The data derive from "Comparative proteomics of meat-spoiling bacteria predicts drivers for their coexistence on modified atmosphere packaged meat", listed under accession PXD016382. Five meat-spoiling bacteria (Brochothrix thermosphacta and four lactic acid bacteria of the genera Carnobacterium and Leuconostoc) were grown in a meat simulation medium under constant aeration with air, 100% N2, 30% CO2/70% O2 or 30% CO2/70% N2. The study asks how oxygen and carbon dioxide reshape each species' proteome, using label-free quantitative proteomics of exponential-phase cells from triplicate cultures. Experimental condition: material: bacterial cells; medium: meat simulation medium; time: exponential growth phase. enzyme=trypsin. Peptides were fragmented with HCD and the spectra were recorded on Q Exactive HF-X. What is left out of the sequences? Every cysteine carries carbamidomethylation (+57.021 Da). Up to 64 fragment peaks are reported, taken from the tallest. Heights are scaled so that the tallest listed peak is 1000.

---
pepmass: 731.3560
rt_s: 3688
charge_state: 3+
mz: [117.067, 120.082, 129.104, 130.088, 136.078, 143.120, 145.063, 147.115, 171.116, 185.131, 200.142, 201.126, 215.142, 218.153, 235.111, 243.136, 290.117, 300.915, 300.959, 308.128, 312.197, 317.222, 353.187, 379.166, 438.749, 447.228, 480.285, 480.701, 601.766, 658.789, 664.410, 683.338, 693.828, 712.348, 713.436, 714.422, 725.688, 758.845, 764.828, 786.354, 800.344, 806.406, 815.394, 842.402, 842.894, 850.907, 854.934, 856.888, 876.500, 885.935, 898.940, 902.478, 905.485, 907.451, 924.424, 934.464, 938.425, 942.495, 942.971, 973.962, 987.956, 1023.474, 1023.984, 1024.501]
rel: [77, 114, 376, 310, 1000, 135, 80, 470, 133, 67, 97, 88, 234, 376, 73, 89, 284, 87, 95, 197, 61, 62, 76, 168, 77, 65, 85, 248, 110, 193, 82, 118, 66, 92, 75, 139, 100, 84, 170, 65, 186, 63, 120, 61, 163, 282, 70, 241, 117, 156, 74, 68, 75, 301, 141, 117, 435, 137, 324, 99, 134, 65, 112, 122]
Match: GSYALALMDLENPDAIYVAK and a calcium ion in place of two protons (+37.947 Da), position not fixed by the fragments
Reliability: strong, 90%
Competing matches: none in contention
Taxon: Carnobacterium maltaromaticum; Observed mass: 2191.046 Da
Peak identities:
mz,ion
117.067,a2
129.104,y1-H2O
130.088,y1-NH3
136.078,imm Y
143.120,internal VA-CO
145.063,b2
147.115,y1
171.116,internal VA
185.131,internal AL
200.142,y2-H2O
201.126,y2-NH3
215.142,internal LE-CO
218.153,y2
235.111,internal YA
243.136,internal LE
290.117,b3-H2O
308.128,b3
317.222,y3
379.166,b4
438.749,y8^2
480.285,y4
664.410,y6
683.338,y18^3
712.348,y19^3
758.845,y13^2
815.394,y14^2
842.402,y15-NH3^2
850.907,y15^2
876.500,y8
898.940,y16-NH3^2
907.451,y16^2
934.464,y17-NH3^2
942.971,y17^2
1024.501,y18^2